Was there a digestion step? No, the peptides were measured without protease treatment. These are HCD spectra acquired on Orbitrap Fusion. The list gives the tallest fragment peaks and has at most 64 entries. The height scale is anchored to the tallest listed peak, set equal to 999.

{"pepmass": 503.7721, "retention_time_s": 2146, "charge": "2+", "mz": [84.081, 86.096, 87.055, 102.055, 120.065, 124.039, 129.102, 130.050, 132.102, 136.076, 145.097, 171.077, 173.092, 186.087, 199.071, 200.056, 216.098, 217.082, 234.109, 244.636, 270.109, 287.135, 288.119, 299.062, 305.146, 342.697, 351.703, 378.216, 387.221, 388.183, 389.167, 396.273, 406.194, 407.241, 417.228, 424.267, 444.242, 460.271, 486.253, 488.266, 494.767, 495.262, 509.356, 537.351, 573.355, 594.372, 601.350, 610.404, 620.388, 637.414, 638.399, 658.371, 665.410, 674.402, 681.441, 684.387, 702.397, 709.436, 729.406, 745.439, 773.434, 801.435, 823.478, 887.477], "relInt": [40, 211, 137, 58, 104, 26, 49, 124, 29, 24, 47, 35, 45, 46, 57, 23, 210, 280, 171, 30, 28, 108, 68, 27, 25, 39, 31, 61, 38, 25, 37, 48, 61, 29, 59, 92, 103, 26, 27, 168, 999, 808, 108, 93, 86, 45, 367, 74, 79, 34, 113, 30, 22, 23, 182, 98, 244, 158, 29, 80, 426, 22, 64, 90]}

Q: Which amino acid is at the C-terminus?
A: Threonine, i.e. T.

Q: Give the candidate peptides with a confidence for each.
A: RM[Oxidation]LAITANT
Reliability: 99%

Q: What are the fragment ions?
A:
- imm(L/I), 86.096
- imm(N), 87.055
- y1-H2O+, 102.055
- y1+, 120.065
- int(TA-CO), 145.097
- int(TA), 173.092
- int(AN), 186.087
- y2-H2O+, 216.098
- y2-NH3+, 217.082
- y2+, 234.109
- b4++, 244.636
- y3-H2O+, 287.135
- y3-NH3+, 288.119
- y3+, 305.146
- b6-H2O++, 342.697
- b6++, 351.703
- b7-H2O++, 378.216
- b7++, 387.221
- y4-H2O+, 388.183
- y4-NH3+, 389.167
- y4+, 406.194
- b3+, 417.228
- b4-CH4SO+, 424.267
- b8++, 444.242
- a4+, 460.271
- b4+, 488.266
- precursor-H2O++, 494.767
- precursor-NH3++, 495.262
- b5-CH4SO+, 537.351
- a5+, 573.355
- b5+, 601.350
- b6-CH4SO+, 638.399
- a6+, 674.402
- b6-H2O+, 684.387
- b6+, 702.397
- b7-CH4SO+, 709.436
- a7+, 745.439
- b7+, 773.434
- b8-CH4SO+, 823.478
- b8+, 887.477

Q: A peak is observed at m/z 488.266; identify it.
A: m/z 488.266 = b4+; the first 4 residues (RMLA), charge 1+.